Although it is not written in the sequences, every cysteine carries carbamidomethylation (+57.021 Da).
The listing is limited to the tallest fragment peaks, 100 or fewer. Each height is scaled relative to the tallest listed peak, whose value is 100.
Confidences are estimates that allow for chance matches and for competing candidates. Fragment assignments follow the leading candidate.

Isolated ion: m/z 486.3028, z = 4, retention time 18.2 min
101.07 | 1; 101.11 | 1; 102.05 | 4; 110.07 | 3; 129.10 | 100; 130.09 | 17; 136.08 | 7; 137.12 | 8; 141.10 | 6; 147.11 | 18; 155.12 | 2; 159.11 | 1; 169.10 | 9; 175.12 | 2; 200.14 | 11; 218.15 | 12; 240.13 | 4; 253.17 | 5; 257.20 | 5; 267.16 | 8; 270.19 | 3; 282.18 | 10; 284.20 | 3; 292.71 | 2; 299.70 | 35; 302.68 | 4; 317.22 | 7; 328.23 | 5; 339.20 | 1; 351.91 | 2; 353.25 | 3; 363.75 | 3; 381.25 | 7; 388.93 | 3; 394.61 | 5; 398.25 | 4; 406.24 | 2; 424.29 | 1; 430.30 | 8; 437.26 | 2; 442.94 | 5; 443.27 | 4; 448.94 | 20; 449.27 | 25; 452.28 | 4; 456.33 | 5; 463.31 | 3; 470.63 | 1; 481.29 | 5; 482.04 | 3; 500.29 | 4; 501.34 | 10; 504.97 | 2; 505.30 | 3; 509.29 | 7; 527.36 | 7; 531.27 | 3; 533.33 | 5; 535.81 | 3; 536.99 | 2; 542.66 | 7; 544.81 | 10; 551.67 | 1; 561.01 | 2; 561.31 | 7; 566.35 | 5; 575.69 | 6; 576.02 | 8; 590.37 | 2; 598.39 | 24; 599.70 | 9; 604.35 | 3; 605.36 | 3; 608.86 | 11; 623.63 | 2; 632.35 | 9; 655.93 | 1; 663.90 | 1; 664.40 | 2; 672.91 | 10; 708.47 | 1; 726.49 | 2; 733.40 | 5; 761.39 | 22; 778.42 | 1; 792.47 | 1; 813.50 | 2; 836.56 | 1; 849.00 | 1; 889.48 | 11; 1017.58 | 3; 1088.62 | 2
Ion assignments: 147.11 -> y1, 218.15 -> y2, 317.22 -> y3, 159.11 -> y3^2+, 430.30 -> y4, 501.34 -> y5, 598.39 -> y6, 299.70 -> y6^2+, 726.49 -> y7, 363.75 -> y7^2+, 463.31 -> y9^2+, 527.36 -> y10^2+, 351.91 -> y10^3+, 394.61 -> y11^3+, 655.93 -> y12^2+, 270.19 -> b2, 398.25 -> b3, 561.31 -> b4, 632.35 -> b5, 761.39 -> b6, 889.48 -> b7, 1017.58 -> b8, 509.29 -> b8^2+, 1088.62 -> b9, 544.81 -> b9^2+, 608.86 -> b10^2+, 406.24 -> b10^3+, 672.91 -> b11^2+, 448.94 -> b11^3+, 481.29 -> b12^3+, 504.97 -> b13^3+, 813.50 -> b14^2+, 542.66 -> b14^3+, 575.69 -> b15^3+, 129.10 -> y1-18, 130.09 -> y1-17, 200.14 -> y2-18, 253.17 -> b2-17, 500.29 -> b8-18^2+, 535.81 -> b9-18^2+, 663.90 -> b11-18^2+, 604.35 -> a5, 733.40 -> a6, 482.04 -> precursor-17^4+, 141.10 -> int(PA-28), 169.10 -> int(PA), 257.20 -> int(KK), 282.18 -> int(PAL), 284.20 -> int(ALV), 328.23 -> int(KKA), 381.25 -> int(PALV), 452.28 -> int(PALVA), 456.33 -> int(KKAK), 101.07 -> imm(Q), 101.11 -> imm(K), 102.05 -> imm(E), 136.08 -> imm(Y), 449.27 -> b11^3+ 13C, 505.30 -> b13^3+ 13C, 576.02 -> b15^3+ 13C
Proposed peptides:
* LRQYAEKKAKKPALVAK (prob. 99%)
Formula: C89H156N26O22 | Theoretical neutral mass: 1941.1888 Da | Error: -3.4 ppm | Share of listed intensity explained: 85% | Backbone bonds with an ion: 15 of 16 | Protein: Elongation factor 1-delta (EEF1D, P29692) | Position in protein: 179-195 | Organism: Homo sapiens | Measured neutral mass: 1941.182 Da | Stretches of unproven order: L1-R2

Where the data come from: Organism of origin: Homo sapiens. Recorded for this sample: material: cell lysate; method: SILAC, Q Exactive; silac pair: MCF-10A vs MCF-7. Enzyme used for proteolysis: trypsin. The fragments were produced by HCD.